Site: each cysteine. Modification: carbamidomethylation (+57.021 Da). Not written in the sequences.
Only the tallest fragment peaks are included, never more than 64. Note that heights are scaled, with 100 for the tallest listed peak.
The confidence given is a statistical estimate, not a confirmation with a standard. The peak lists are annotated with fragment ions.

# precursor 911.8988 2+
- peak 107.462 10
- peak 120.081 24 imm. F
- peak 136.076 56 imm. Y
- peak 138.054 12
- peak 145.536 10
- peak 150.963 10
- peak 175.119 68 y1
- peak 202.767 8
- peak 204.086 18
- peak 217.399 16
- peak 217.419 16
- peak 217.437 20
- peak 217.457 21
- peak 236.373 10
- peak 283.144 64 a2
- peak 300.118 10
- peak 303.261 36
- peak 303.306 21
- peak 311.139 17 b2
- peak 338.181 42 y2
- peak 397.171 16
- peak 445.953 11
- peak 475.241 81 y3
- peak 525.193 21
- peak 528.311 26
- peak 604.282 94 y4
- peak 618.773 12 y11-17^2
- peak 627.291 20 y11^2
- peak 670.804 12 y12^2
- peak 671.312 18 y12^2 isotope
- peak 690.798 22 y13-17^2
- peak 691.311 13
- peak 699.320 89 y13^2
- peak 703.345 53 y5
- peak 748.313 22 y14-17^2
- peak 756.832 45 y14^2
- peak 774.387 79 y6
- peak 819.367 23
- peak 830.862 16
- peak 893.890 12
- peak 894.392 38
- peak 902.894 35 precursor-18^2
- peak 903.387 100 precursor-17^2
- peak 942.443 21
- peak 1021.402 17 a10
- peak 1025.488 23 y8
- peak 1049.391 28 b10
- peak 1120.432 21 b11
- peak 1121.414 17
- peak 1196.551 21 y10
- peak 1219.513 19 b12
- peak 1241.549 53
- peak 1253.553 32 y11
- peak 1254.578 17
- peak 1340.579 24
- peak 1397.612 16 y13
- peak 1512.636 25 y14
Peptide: YFDGSGGNNHAVEHYR
P(correct): 99%
Runners-up: -
Monoisotopic mass: 1821.7819 Da
Precursor mass error: +0.6 ppm
Matched intensity: 69%
Bond coverage: 12 of 15
Measured neutral mass: 1821.783 Da
Stretches of unproven order: Y1-F2, G7-N8, N9-H10

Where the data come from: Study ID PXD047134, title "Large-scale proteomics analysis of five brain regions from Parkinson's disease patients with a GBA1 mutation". Sample from Homo sapiens. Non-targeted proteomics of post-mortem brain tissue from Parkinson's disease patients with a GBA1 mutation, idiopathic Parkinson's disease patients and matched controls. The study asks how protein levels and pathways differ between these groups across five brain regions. Conditions of this sample: material: brain tissue; clinical group: idiopathic Parkinson's disease. Digestion protease: trypsin. Fragmentation: HCD; instrument: Q Exactive HF.